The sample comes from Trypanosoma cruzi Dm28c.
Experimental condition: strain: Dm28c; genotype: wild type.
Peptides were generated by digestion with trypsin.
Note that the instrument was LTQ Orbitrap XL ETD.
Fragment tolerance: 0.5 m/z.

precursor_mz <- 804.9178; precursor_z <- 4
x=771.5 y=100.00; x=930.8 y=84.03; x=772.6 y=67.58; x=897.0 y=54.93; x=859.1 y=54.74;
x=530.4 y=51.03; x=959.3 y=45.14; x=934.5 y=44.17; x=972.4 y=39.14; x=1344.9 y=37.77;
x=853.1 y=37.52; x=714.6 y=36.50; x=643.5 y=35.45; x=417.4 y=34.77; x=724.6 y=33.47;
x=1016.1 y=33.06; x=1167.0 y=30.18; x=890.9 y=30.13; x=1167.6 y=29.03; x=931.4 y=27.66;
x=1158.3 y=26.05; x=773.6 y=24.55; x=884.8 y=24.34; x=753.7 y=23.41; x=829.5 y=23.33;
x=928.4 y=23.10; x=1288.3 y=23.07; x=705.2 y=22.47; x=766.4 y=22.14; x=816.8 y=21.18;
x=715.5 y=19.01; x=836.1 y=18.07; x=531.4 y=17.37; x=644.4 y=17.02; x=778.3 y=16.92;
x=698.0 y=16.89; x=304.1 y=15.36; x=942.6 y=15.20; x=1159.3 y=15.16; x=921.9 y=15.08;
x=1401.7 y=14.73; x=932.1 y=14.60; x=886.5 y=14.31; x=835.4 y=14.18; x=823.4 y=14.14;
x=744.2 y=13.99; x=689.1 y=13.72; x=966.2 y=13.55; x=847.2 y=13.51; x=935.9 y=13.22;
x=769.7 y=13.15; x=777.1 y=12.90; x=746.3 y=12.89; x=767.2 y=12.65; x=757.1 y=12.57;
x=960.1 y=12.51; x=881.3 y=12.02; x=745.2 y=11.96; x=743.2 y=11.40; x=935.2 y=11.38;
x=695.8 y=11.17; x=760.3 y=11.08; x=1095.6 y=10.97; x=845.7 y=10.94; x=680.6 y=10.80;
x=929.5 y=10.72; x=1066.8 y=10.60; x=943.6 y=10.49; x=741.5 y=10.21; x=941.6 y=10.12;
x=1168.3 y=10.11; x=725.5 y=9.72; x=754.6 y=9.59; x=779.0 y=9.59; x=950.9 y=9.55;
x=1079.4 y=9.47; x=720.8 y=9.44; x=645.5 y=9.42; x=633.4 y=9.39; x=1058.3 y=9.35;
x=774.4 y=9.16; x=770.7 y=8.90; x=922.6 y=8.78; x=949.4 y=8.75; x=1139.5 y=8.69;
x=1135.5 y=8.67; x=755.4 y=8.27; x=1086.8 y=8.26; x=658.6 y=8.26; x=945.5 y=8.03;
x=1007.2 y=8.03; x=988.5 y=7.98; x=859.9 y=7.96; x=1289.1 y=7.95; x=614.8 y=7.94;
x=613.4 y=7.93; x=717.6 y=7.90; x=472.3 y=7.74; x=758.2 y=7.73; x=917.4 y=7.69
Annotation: y2 at 304.1; y3 at 417.4; y4 at 530.4; y5 at 643.5; y6 at 714.6; y7 at 771.5; y9 at 941.6; b15^2 at 845.7; b17^2 at 930.8; b18^2 at 959.3; b20^2 at 1016.1; b21^2 at 1066.8; b24^2 at 1167.0; y13-H2O^2 at 613.4; b20-H2O^2 at 1007.2; b24-H2O^2 at 1158.3; a9 at 945.5; y4 iso1 at 531.4; y5 iso1 at 644.4; y6 iso1 at 715.5
Candidates, best first: {"LADNC[Carbamidomethyl]TGLQGFLVYHAVGGGTGSGLGALLLER": 0.99}
Elemental formula: C141H226N40O44S | Theoretical neutral mass: 3215.6397 Da | Precursor mass error: +0.7 ppm | Share of listed intensity explained: 31% | Measured neutral mass: 3215.642 Da | Stretches of unproven order: L1-H15, A16-V17, G22-S23, E31-R32